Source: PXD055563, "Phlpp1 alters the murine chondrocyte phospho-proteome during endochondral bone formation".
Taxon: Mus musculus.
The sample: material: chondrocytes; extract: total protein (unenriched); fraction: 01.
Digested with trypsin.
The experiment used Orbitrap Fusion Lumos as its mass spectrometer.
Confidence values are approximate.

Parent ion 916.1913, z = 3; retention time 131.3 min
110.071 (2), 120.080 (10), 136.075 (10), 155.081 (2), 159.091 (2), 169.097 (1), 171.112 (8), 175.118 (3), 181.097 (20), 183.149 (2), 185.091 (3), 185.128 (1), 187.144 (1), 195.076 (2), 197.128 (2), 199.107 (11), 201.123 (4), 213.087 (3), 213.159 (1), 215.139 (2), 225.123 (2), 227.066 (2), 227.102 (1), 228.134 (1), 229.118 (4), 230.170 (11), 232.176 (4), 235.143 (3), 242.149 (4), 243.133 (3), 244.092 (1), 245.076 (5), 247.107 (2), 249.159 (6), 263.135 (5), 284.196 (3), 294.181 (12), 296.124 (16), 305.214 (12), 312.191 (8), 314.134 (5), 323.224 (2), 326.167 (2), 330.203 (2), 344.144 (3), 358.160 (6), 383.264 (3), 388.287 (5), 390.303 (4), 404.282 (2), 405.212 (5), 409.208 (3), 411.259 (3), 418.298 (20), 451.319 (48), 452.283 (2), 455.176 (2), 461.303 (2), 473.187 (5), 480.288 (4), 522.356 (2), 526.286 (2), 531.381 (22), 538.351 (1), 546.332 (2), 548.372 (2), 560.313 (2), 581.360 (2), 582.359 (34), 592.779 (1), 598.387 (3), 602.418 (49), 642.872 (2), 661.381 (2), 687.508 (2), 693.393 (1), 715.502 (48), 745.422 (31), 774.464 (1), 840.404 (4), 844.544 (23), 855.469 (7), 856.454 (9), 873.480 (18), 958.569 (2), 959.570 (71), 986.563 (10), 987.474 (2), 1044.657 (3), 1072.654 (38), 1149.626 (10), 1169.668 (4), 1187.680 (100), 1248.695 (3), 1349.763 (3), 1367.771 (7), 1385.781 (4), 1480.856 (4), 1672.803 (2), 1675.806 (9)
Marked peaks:
- 136.08: imm(Y)
- 171.11: int(PT-CO)
- 181.10: int(PT-H2O)
- 185.09: int(DP-CO)
- 185.13: int(LA)
- 187.14: int(TL-CO)
- 197.13: int(TL-H2O)
- 199.11: int(PT)
- 201.12: int(DI-CO)
- 213.09: int(DP)
- 213.16: int(LV)
- 215.14: int(TL)
- 225.12: int(IE-H2O)
- 227.07: int(ED-H2O)
- 229.12: int(DI)
- 242.15: int(IQ)
- 243.13: int(IE)
- 245.08: int(ED)
- 294.18: int(PTL-H2O)
- 296.12: int(DPT-H2O)
- 305.21: tag ion
- 312.19: int(PTL)
- 314.13: int(DPT)
- 326.17: int(IDP)
- 344.14: int(DID)
- 358.16: int(IED)
- 390.30: a1
- 405.21: int(YIQ)
- 411.26: int(PTLV)
- 418.30: b1
- 451.32: y1
- 473.19: int(EDID)
- 531.38: b2
- 582.36: y2
- 602.42: b3
- 687.51: a4
- 715.50: b4
- 745.42: y3
- 844.54: b5
- 855.47: y4-H2O
- 856.45: y4-NH3
- 873.48: y4
- 959.57: b6
- 986.56: y5
- 1044.66: a7
- 1072.65: b7
- 1149.63: y6
- 1169.67: b8-H2O
- 1187.68: b8
- 1248.70: y7
- 1367.77: b10-H2O
- 1385.78: b10
- 1480.86: b11-H2O
Proposed peptide: (+304.21)-LLAIEDIDPTLVYIQYMK(+304.21)
Estimated probability: 99%
Chemical formula: C116[13C]14H210N22[15N]4O35S | Calculated monoisotopic mass: 2745.5524 Da | Backbone bonds with an ion: 16 of 17 | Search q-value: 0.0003 | Source protein: Cleavage stimulation factor subunit 3 (Cstf3, Q99LI7) | Residues: 366-383 | Organism: Mus musculus | Neutral mass: 2745.552 Da | Residues whose order the peaks leave open: P9-T10